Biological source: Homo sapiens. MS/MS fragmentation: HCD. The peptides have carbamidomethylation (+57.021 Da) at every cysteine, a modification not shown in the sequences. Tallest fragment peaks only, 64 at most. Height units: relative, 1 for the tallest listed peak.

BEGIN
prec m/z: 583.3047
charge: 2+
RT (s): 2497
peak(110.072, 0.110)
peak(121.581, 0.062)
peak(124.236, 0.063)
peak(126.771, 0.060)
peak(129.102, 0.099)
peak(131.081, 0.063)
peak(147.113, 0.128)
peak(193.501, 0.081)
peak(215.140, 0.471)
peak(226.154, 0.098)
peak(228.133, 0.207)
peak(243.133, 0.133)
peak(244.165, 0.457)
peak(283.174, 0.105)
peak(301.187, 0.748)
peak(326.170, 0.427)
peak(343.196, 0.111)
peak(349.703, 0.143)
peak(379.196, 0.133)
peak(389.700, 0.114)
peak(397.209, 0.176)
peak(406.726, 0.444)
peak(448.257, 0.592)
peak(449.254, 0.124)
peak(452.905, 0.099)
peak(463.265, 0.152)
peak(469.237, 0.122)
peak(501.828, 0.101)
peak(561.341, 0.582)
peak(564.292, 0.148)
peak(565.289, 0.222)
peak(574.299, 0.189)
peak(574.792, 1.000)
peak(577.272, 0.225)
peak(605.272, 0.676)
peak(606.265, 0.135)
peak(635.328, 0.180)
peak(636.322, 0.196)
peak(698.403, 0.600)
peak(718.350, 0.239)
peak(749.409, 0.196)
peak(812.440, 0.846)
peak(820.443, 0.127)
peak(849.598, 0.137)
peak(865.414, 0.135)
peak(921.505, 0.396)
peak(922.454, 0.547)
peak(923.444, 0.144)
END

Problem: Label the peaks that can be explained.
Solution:
110.072  immonium H
129.102  y1-H2O
147.113  y1
215.140  internal EI-CO
226.154  y2-H2O
228.133  internal IN
243.133  internal EI
244.165  y2
283.174  y3-H2O
301.187  y3
326.170  a3
349.703  y6²⁺
406.726  y7²⁺
448.257  y4
463.265  y8²⁺
561.341  y5
574.299  precursor-H2O²⁺
574.792  precursor-NH3²⁺
577.272  a5
605.272  b5
698.403  y6
718.350  b6
812.440  y7
865.414  b7
922.454  b8

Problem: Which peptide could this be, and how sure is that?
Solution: (-17.03)-QEINHLFGPK (99%)

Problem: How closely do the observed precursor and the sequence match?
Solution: Calculated m/z 583.3037 implies an error of +1.8 ppm.

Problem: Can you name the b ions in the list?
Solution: b5, b6, b7 and b8.

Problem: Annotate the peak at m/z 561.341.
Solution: Peak m/z 561.341 -> y5: the last 5 residues (LFGPK), charge 1+.